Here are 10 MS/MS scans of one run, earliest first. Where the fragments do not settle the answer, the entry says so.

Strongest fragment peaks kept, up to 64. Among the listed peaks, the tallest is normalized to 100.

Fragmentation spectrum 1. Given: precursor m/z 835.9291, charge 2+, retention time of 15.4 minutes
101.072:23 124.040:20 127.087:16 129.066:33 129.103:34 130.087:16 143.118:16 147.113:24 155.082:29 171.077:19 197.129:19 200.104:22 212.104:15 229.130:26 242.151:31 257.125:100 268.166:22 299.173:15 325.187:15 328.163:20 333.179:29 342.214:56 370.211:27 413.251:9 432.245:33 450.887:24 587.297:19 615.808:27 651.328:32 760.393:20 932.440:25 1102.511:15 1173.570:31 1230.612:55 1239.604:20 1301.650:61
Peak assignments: 147.113 -> y(1), 333.179 -> y(3), 432.245 -> y(4), 760.393 -> y(7), 932.440 -> y(9), 587.297 -> y(11)^2+, 1230.612 -> y(12), 615.808 -> y(12)^2+, 1301.650 -> y(13), 651.328 -> y(13)^2+, 129.066 -> b(2), 200.104 -> b(3), 257.125 -> b(4), 370.211 -> b(5), 1239.604 -> b(14), 129.103 -> y(1)-H2O, 130.087 -> y(1)-NH3, 101.072 -> a(2), 229.130 -> a(4), 342.214 -> a(5), 171.077 -> GP[Oxidation] internal, 242.151 -> P[Oxidation]K internal, 299.173 -> GP[Oxidation]K internal
First choice: GAAGIAGP[Oxidation]KGDRGDVGEK (leaning)

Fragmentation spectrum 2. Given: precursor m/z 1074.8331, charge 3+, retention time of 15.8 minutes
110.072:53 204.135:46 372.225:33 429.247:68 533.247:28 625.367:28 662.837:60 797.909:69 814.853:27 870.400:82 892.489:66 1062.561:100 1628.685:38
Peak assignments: 204.135 -> y(2), 372.225 -> y(4), 429.247 -> y(5), 625.367 -> y(7), 892.489 -> y(10), 1062.561 -> y(12), 797.909 -> y(18)^2+, 1628.685 -> b(18), 814.853 -> b(18)^2+, 533.247 -> P[Oxidation]GAPGH internal, 110.072 -> imm H
First choice: DGSP[Oxidation]GGKGDRGENGSP[Oxidation]GAP[Oxidation]GAPGHP[Oxidation]GPP[Oxidation]GPVGPAGK (doubtful)

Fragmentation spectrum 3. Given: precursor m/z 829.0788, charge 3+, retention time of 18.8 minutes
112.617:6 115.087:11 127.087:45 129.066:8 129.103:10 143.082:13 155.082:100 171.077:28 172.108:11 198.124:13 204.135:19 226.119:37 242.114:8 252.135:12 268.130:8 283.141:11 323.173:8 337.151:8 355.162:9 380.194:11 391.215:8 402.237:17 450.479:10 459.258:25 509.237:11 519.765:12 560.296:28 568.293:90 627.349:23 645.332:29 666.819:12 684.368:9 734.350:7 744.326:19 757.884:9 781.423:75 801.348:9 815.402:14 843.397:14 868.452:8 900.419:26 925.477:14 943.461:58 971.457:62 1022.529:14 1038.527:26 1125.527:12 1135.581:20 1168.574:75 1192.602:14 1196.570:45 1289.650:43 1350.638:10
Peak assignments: 204.135 -> y(2), 402.237 -> y(4), 459.258 -> y(5), 627.349 -> y(7), 684.368 -> y(8), 781.423 -> y(9), 391.215 -> y(9)^2+, 868.452 -> y(10), 925.477 -> y(11), 1038.527 -> y(12), 519.765 -> y(12)^2+, 1135.581 -> y(13), 568.293 -> y(13)^2+, 1192.602 -> y(14), 1289.650 -> y(15), 645.332 -> y(15)^2+, 757.884 -> y(18)^2+, 337.151 -> b(7)^2+, 744.326 -> b(8), 843.397 -> b(9), 900.419 -> b(10), 971.457 -> b(11), 1125.527 -> b(13), 1196.570 -> b(14), 1350.638 -> b(16), 129.103 -> y(1)-H2O, 666.819 -> b(16)-H2O^2+, 815.402 -> a(9), 943.461 -> a(11), 1168.574 -> a(14), 127.087 -> PG-CO internal, 129.066 -> GA internal, 143.082 -> P[Oxidation]G-CO internal, 155.082 -> PG internal, 171.077 -> P[Oxidation]G internal, 226.119 -> GAP internal, 242.114 -> GSP internal, 252.135 -> PGP internal, 268.130 -> GPP[Oxidation] internal, 283.141 -> GAPG internal, 323.173 -> PGAP internal, 355.162 -> PP[Oxidation]GS internal, 380.194 -> PGAPG internal, 509.237 -> PGPP[Oxidation]GS internal
First choice: GDRGETGAVGAPGAPGPP[Oxidation]GSPGPAGPTGK (fairly confident)
Mass error: +6.1 ppm | Protein match: Collagen alpha-1(II) chain (COL2A1, P02458) | Location: 1056-1084 | Organism: Homo sapiens

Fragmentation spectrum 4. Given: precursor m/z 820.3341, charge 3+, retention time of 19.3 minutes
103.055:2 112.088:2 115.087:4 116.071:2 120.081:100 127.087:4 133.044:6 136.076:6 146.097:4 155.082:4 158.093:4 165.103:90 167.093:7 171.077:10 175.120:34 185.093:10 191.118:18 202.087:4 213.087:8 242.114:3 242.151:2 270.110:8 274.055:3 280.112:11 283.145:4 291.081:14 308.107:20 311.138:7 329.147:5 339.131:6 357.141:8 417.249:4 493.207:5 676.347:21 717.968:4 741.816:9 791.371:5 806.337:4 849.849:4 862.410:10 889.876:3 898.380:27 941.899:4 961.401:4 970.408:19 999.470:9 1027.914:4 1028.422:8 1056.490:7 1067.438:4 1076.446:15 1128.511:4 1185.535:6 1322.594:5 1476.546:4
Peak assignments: 175.120 -> y(1), 417.249 -> y(3), 676.347 -> y(5), 791.371 -> y(6), 862.410 -> y(7), 999.470 -> y(8), 1128.511 -> y(9), 1322.594 -> y(10), 741.816 -> y(11)^2+, 806.337 -> y(12)^2+, 849.849 -> y(13)^2+, 898.380 -> y(14)^2+, 941.899 -> y(15)^2+, 970.408 -> y(16)^2+, 1027.914 -> y(17)^2+, 1076.446 -> y(18)^2+, 717.968 -> y(18)^3+, 308.107 -> b(2), 158.093 -> y(1)-NH3, 961.401 -> y(16)-H2O^2+, 1067.438 -> y(18)-H2O^2+, 280.112 -> a(2), 185.093 -> SP internal, 213.087 -> PD internal, 242.114 -> GSP internal, 270.110 -> PDG internal, 329.147 -> GSPS internal, 357.141 -> PDGS internal, 112.088 -> imm R-NH3, 120.081 -> imm F, 133.044 -> imm C(cam), 1028.422 -> y(17)^2+ isotope
First choice: FC[Carbamidomethyl]PDGSPSEC[Carbamidomethyl]H[Carbamidomethyl]EHADC[Carbamidomethyl]VLER (doubtful); else FC[Carbamidomethyl]PDGSPSEC[Carbamidomethyl]HEH[Carbamidomethyl]ADC[Carbamidomethyl]VLER (doubtful)
Localization is not certain.

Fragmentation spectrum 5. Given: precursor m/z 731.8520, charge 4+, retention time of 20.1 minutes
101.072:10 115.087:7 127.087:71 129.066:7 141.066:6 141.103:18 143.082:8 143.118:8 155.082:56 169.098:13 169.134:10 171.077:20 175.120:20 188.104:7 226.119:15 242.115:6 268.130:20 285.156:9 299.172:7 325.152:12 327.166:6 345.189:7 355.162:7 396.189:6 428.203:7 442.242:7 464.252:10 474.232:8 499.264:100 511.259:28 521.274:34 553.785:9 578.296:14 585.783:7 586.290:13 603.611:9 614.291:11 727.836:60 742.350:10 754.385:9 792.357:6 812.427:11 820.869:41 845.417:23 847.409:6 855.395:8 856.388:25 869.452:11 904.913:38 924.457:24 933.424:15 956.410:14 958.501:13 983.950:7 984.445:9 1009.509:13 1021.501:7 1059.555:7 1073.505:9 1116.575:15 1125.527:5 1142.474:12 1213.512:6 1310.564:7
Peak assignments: 175.120 -> y(1), 345.189 -> y(3), 442.242 -> y(4), 499.264 -> y(5), 614.291 -> y(6), 742.350 -> y(8), 855.395 -> y(9), 428.203 -> y(9)^2+, 727.836 -> y(15)^2+, 792.357 -> y(16)^2+, 820.869 -> y(17)^2+, 856.388 -> y(18)^2+, 904.913 -> y(19)^2+, 603.611 -> y(19)^3+, 933.424 -> y(20)^2+, 983.950 -> y(21)^2+, 1125.527 -> y(24)^2+, 155.082 -> b(2), 268.130 -> b(3), 325.152 -> b(4), 521.274 -> b(6), 578.296 -> b(7), 845.417 -> b(10), 958.501 -> b(11), 1059.555 -> b(12), 1116.575 -> b(13), 127.087 -> a(2), 101.072 -> AG-CO internal, 129.066 -> AG internal, 141.103 -> PA-CO internal, 143.082 -> P[Oxidation]G-CO internal, 169.098 -> PA internal, 171.077 -> P[Oxidation]G internal, 226.119 -> GPA internal, 242.115 -> P[Oxidation]GA internal, 327.166 -> TGPA internal, 355.162 -> PAGE internal, 464.252 -> PP[Oxidation]GPV internal, 984.445 -> y(21)^2+ isotope
First choice: GPP[Oxidation]GPVGPP[Oxidation]GLTGPAGEP[Oxidation]GREGSP[Oxidation]GADGPP[Oxidation]GR (leaning); else GP[Oxidation]PGPVGPP[Oxidation]GLTGPAGEP[Oxidation]GREGSP[Oxidation]GADGPP[Oxidation]GR (doubtful)
Localization is not certain.

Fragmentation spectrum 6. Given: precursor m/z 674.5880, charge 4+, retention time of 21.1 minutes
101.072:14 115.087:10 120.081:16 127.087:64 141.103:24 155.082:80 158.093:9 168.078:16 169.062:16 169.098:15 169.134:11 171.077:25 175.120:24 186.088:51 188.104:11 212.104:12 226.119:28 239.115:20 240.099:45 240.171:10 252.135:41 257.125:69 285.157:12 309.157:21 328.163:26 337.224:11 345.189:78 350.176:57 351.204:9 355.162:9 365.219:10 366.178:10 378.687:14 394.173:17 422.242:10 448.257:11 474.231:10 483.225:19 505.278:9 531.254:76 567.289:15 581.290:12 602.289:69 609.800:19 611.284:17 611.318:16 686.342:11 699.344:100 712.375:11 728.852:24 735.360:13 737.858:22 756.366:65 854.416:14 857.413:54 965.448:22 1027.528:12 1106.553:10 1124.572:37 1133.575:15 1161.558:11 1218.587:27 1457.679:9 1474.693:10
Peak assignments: 175.120 -> y(1), 345.189 -> y(3), 474.231 -> y(4), 531.254 -> y(5), 602.289 -> y(6), 699.344 -> y(7), 350.176 -> y(7)^2+, 756.366 -> y(8), 378.687 -> y(8)^2+, 857.413 -> y(9), 1027.528 -> y(11), 1124.572 -> y(12), 611.318 -> y(13)^2+, 186.088 -> b(2), 257.125 -> b(3), 611.284 -> b(14)^2+, 737.858 -> b(17)^2+, 328.163 -> y(3)-NH3, 1106.553 -> y(12)-H2O, 168.078 -> b(2)-H2O, 169.062 -> b(2)-NH3, 239.115 -> b(3)-H2O, 240.099 -> b(3)-NH3, 394.173 -> b(5)-NH3, 1457.679 -> b(17)-NH3, 728.852 -> b(17)-H2O^2+, 854.416 -> b(20)-H2O^2+, 101.072 -> a(1), 158.093 -> a(2), 127.087 -> PG-CO internal, 141.103 -> AP-CO internal, 155.082 -> PG internal, 169.098 -> AP internal, 171.077 -> P[Oxidation]G internal, 226.119 -> GAP internal, 252.135 -> GPP internal, 309.157 -> GPPG internal, 351.204 -> PVGP internal, 355.162 -> PAGE internal, 365.219 -> PPGL internal, 448.257 -> PVGPP internal, 505.278 -> PVGPPG internal
First choice: QGAPGASGDRGPP[Oxidation]GPVGPPGLTGPAGEP[Oxidation]GR (doubtful)

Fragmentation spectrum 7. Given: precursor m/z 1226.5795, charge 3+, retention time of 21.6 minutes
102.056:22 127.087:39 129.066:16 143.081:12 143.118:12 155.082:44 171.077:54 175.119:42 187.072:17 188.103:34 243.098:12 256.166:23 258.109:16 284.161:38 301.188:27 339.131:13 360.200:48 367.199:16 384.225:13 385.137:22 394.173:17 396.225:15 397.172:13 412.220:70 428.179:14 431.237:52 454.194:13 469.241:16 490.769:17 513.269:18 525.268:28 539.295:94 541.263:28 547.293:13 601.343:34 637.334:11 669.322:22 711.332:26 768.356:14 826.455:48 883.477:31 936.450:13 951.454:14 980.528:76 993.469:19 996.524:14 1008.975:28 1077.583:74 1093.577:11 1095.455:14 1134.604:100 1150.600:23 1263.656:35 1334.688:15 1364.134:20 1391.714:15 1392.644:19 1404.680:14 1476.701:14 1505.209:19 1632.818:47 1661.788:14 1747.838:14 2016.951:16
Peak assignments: 175.119 -> y(1), 360.200 -> y(3), 431.237 -> y(4), 601.343 -> y(6), 826.455 -> y(8), 883.477 -> y(9), 980.528 -> y(10), 490.769 -> y(10)^2+, 1077.583 -> y(11), 539.295 -> y(11)^2+, 1134.604 -> y(12), 1263.656 -> y(13), 1334.688 -> y(14), 1391.714 -> y(15), 1632.818 -> y(18), 1747.838 -> y(19), 2016.951 -> y(22), 1008.975 -> y(22)^2+, 1364.134 -> y(29)^2+, 1392.644 -> y(30)^2+, 1476.701 -> y(32)^2+, 1505.209 -> y(33)^2+, 129.066 -> b(2), 258.109 -> b(3), 428.179 -> b(5), 541.263 -> b(6), 669.322 -> b(7), 951.454 -> b(11), 1661.788 -> b(18), 513.269 -> a(6), 127.087 -> GP-CO internal, 143.081 -> P[Oxidation]G-CO internal, 155.082 -> GP internal, 171.077 -> P[Oxidation]G internal, 187.072 -> GE internal, 243.098 -> EP[Oxidation] internal, 284.161 -> P[Oxidation]GL internal, 385.137 -> PGDD internal, 396.225 -> LQGP internal, 397.172 -> PP[Oxidation]GE internal, 412.220 -> P[Oxidation]GLQ internal, 469.241 -> P[Oxidation]GLQG internal, 525.268 -> PP[Oxidation]GEK internal, 102.056 -> imm E
First choice: AGEP[Oxidation]GLQGPAGPP[Oxidation]GEKGEPGDDGPSGAEGPPGPQGLAGQR (leaning)

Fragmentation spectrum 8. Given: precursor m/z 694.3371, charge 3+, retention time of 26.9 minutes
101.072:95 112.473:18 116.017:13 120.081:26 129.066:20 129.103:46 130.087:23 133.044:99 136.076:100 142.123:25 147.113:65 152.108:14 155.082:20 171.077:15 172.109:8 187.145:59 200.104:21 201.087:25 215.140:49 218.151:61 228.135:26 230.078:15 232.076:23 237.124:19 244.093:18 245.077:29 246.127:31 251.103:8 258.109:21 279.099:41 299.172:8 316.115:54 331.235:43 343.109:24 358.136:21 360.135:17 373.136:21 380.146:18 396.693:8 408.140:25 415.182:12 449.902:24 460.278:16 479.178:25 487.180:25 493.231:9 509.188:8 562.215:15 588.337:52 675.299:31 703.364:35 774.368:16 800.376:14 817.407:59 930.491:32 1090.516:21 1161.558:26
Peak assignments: 147.113 -> y(1), 218.151 -> y(2), 331.235 -> y(3), 460.278 -> y(4), 588.337 -> y(6), 703.364 -> y(7), 817.407 -> y(8), 930.491 -> y(9), 1090.516 -> y(10), 1161.558 -> y(11), 215.140 -> b(2), 493.231 -> b(4), 129.103 -> y(1)-H2O, 130.087 -> y(1)-NH3, 800.376 -> y(8)-NH3, 675.299 -> b(6)-H2O, 774.368 -> b(7)-H2O, 187.145 -> a(2), 129.066 -> GA internal, 172.109 -> QA-CO internal, 200.104 -> QA internal, 201.087 -> EA internal, 228.135 -> VQ internal, 230.078 -> ND internal, 232.076 -> AC[Carbamidomethyl] internal, 244.093 -> DGA internal, 245.077 -> DE internal, 251.103 -> YD-CO internal, 258.109 -> GAQ[Deamidated] internal, 279.099 -> YD internal, 299.172 -> AVQ internal, 316.115 -> DEA internal, 358.136 -> NDGA internal, 360.135 -> QAC[Carbamidomethyl] internal, 373.136 -> DGAQ[Deamidated] internal, 380.146 -> TYD internal, 408.140 -> YDE internal, 415.182 -> DEAV internal, 479.178 -> YDEA internal, 509.188 -> TYDE internal, 101.072 -> imm Q, 133.044 -> imm C(cam), 136.076 -> imm Y
First choice: LTYDEAVQAC[Carbamidomethyl]LNDGAQ[Deamidated]IAK (confident)
Mass error: +5.4 ppm | Protein match: Hyaluronan and proteoglycan link protein 1 (HAPLN1, P10915) | Location: 270-288 | Organism: Homo sapiens

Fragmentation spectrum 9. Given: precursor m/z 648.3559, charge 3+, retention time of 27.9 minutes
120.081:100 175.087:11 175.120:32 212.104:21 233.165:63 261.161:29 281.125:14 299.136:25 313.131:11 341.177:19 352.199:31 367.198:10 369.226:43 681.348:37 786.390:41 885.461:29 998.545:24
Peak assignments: 175.120 -> y(1), 369.226 -> y(3), 786.390 -> y(6), 885.461 -> y(7), 998.545 -> y(8), 261.161 -> b(2), 352.199 -> y(3)-NH3, 233.165 -> a(2), 212.104 -> PN internal, 281.125 -> PNS-H2O internal, 299.136 -> PNS internal, 120.081 -> imm F
First choice: FLATTPNSLLVSW[Oxidation]QPPR (tentative)

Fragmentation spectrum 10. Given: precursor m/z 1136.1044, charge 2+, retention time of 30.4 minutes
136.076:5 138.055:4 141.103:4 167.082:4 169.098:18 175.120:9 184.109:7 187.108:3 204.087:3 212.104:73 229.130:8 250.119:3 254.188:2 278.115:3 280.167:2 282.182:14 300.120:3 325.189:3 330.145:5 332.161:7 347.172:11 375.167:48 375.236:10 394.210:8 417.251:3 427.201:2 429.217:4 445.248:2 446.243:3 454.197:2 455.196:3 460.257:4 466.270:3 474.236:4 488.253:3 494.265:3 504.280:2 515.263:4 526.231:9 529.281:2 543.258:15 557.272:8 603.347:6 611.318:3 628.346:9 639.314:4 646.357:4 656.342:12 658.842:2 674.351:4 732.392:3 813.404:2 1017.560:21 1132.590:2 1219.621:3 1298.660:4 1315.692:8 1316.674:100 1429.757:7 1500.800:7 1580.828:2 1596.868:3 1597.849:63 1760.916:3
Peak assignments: 175.120 -> y(1), 375.236 -> y(3), 504.280 -> y(4), 603.347 -> y(5), 732.392 -> y(6), 1017.560 -> y(9), 1132.590 -> y(10), 1219.621 -> y(11), 1316.674 -> y(12), 658.842 -> y(12)^2+, 1429.757 -> y(13), 1500.800 -> y(14), 1597.849 -> y(15), 1760.916 -> y(16), 187.108 -> b(2), 674.351 -> b(6), 1298.660 -> y(12)-H2O, 1580.828 -> y(15)-NH3, 169.098 -> b(2)-H2O, 282.182 -> b(3)-H2O, 494.265 -> b(5)-NH3, 656.342 -> b(6)-H2O, 646.357 -> a(6), 184.109 -> PN-CO internal, 212.104 -> PN internal, 250.119 -> NY-CO internal, 278.115 -> NY internal, 300.120 -> PSD internal, 325.189 -> LPN internal, 332.161 -> YPA internal, 375.167 -> PNY internal, 445.248 -> YPAI internal, 466.270 -> PAIPS internal, 488.253 -> LPNY internal, 543.258 -> PNYPA internal, 136.076 -> imm Y
First choice: VSLPNYPAIPSDATLEVQ[Deamidated]SLR (confident)
Mass error: +6.5 ppm | Protein match: Aggrecan core protein (ACAN, P16112) | Location: 104-124 | Organism: Homo sapiens

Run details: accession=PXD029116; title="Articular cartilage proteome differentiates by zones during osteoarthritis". The sample was taken from Homo sapiens. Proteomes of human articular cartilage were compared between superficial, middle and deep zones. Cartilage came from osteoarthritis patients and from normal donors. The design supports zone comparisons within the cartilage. enzyme=trypsin. Acquisition was done on Q Exactive.